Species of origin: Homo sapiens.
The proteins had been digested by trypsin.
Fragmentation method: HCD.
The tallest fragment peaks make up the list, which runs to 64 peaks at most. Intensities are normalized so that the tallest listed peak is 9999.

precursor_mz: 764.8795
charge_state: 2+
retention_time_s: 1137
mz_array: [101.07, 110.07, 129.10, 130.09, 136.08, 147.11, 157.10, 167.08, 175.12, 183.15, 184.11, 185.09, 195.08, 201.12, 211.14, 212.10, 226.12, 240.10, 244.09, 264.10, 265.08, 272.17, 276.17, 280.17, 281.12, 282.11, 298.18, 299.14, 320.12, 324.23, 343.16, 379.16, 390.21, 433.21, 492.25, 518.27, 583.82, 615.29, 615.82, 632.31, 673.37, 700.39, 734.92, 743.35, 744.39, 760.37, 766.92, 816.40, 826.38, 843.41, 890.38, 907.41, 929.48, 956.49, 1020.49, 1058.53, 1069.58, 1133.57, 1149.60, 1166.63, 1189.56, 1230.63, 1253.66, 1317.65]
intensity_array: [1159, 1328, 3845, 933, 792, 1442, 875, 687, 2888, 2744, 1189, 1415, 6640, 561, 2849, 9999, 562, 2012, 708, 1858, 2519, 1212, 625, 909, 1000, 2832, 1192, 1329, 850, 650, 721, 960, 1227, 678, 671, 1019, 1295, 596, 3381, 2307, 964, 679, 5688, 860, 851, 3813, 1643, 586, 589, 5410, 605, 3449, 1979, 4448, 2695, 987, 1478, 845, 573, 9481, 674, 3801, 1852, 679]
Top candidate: NPSPLLM(ox)QNQNTR
How sure: confident
Molecular formula: C62H105N21O22S
Mass error: -1.3 ppm
Explained intensity: 72%
Organism: Homo sapiens
Neutral mass: 1527.744 Da
Order taken from the database: N1-P2
Annotation: 175.12 (y1), 276.17 (y2), 390.21 (y3), 518.27 (y4), 632.31 (y5), 760.37 (y6), 907.41 (y7), 1020.49 (y8), 1133.57 (y9), 1230.63 (y10), 615.82 (y10 2+), 1317.65 (y11), 212.10 (b2), 299.14 (b3), 615.29 (y5-NH3), 743.35 (y6-NH3), 843.41 (y7-CH4SO), 890.38 (y7-NH3), 956.49 (y8-CH4SO), 1069.58 (y9-CH4SO), 1166.63 (y10-CH4SO), 583.82 (y10-CH4SO 2+), 1253.66 (y11-CH4SO), 195.08 (b2-NH3), 281.12 (b3-H2O), 282.11 (b3-NH3), 379.16 (b4-NH3), 492.25 (b5-NH3), 184.11 (a2), 157.10 (int(PS-CO)), 167.08 (int(PS-H2O)), 183.15 (int(PL-CO)), 185.09 (int(PS)), 211.14 (int(PL)), 280.17 (int(SPL-H2O)), 298.18 (int(SPL)), 324.23 (int(PLL)), 101.07 (immonium Q)